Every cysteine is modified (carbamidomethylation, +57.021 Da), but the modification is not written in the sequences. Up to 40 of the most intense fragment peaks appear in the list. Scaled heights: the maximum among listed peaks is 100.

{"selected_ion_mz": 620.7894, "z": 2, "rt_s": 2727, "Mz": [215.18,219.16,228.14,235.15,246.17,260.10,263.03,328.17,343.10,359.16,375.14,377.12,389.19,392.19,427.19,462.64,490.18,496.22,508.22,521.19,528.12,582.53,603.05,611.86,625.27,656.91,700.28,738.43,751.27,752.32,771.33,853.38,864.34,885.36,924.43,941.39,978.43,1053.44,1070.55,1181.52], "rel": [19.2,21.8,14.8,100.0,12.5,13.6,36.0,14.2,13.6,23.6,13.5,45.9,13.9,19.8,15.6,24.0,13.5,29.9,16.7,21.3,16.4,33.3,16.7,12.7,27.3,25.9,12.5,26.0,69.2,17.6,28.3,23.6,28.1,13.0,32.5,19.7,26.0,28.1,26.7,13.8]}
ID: DFNLMVENMK - confident, 99%
Chemical formula: C53H85N13O17S2 | Calculated mass: 1239.5628 Da | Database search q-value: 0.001 | Source protein: Methyl-accepting chemotaxis protein McpC (mcpC, P54576) | Precursor neutral mass: 1239.564 Da
Fragment ions: 235.15 is a(2); 260.10 is y(2)-H2O; 263.03 is b(2); 359.16 is b(3)-H2O; 375.14 is y(3)-NH3; 377.12 is b(3); 392.19 is y(3); 490.18 is b(4); 521.19 is y(4); 611.86 is precursor-H2O++; 751.27 is y(6); 752.32 is y(6) isotope; 864.34 is y(7); 978.43 is y(8)

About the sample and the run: The sample was obtained from Bacillus subtilis subsp. subtilis NCIB 3610 = ATCC 6051 = DSM 10. The sample: strain: NCIB 3610; material: pellicle biofilm cells; time: 28 h. Digestion was done with trypsin. The data were collected using HCD fragmentation. Fragment masses are of low resolution, good to about 0.5 m/z.